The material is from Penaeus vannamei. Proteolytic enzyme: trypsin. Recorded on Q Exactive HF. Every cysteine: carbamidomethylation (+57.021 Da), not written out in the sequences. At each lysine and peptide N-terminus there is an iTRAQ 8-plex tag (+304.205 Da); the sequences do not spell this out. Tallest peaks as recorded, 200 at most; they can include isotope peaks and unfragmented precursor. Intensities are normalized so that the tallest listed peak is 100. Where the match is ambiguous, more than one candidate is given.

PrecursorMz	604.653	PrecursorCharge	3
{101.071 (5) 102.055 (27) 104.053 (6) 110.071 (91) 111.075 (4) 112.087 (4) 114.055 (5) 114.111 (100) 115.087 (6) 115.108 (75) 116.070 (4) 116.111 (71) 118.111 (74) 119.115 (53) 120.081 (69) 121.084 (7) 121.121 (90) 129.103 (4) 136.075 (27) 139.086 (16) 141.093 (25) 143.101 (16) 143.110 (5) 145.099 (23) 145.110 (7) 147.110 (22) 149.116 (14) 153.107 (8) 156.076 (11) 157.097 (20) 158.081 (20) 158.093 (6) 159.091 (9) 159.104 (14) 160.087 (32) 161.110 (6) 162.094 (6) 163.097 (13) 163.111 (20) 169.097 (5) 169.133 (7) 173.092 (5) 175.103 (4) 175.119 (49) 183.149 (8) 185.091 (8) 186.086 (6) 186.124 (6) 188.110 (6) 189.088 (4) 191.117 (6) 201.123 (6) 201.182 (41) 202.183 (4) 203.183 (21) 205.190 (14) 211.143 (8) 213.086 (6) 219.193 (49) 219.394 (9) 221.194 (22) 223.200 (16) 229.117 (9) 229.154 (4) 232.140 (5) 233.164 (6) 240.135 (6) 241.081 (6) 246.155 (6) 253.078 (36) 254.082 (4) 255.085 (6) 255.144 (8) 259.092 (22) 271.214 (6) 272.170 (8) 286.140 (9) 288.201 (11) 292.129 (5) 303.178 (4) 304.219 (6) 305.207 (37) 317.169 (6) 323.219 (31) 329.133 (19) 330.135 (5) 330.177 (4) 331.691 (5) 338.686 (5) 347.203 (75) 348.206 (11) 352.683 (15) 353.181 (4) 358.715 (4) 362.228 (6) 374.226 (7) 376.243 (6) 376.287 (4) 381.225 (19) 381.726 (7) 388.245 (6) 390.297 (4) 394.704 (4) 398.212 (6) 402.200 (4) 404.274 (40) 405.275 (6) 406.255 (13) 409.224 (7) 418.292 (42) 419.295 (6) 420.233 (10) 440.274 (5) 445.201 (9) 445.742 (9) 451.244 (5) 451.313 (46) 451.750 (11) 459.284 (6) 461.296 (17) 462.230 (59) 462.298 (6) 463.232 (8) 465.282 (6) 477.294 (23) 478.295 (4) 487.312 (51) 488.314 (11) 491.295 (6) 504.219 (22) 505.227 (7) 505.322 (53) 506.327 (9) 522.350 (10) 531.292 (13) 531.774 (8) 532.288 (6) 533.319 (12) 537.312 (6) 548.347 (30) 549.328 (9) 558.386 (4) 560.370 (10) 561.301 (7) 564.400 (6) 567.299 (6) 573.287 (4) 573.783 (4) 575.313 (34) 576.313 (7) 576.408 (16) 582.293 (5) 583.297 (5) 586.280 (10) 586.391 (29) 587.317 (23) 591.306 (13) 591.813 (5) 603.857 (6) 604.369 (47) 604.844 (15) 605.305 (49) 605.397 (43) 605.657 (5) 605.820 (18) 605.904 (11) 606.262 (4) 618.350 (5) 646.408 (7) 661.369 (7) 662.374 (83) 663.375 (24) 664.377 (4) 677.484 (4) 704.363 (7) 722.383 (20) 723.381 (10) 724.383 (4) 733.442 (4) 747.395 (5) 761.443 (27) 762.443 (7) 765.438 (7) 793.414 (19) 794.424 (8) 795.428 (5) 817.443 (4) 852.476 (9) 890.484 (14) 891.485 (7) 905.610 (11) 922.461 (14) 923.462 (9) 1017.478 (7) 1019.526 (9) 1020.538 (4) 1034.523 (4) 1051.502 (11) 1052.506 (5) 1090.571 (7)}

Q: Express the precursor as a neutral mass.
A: 1810.937 Da [(m/z − 1.00728) × 3].

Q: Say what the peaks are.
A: [(175.119, "y1"), (246.155, "y2"), (347.203, "y3"), (462.230, "y4"), (575.313, "y5"), (722.383, "y6"), (793.414, "y7"), (922.461, "y8"), (1051.502, "y9"), (406.255, "b1"), (477.294, "b2"), (662.374, "b4"), (761.443, "b5"), (890.484, "b6"), (1019.526, "b7"), (1090.571, "b8"), (158.093, "y1-NH3"), (330.177, "y3-NH3"), (445.201, "y4-NH3"), (704.363, "y6-H2O"), (352.683, "y6-H2O(2+)"), (459.284, "b2-H2O"), (102.055, "imm. E"), (112.087, "imm. R-NH3"), (114.111, "tag reporter"), (115.108, "tag reporter"), (116.111, "tag reporter"), (118.111, "tag reporter"), (119.115, "tag reporter"), (121.121, "tag reporter"), (348.206, "y3 iso1"), (353.181, "y6-H2O(2+) iso1"), (463.232, "y4 iso1"), (478.295, "b2 iso1"), (576.313, "y5 iso1"), (663.375, "b4 iso1"), (664.377, "b4 iso2"), (723.381, "y6 iso1"), (724.383, "y6 iso2"), (762.443, "b5 iso1"), (794.424, "y7 iso1"), (795.428, "y7 iso2"), (891.485, "b6 iso1"), (923.462, "y8 iso1"), (1020.538, "b7 iso1"), (1052.506, "y9 iso1")]

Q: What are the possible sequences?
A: TAANVEEAFIN[+0.9840]TAR
Conf.: 0.99
Close rivals: n/a

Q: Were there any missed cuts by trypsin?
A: None.

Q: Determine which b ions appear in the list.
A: b1, b2, b4, b5, b6, b7 and b8.